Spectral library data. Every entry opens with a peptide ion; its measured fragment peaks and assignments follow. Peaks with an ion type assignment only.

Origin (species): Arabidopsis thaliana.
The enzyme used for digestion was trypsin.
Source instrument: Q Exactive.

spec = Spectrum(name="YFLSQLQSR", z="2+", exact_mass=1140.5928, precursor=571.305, peaks={503.302: (102, "y4"), 718.388: (671, "y6"), 831.474: (1000, "y7"), 961.508: (219, "y8-NH3"), 978.544: (165, "y8")})
Confidence: 99%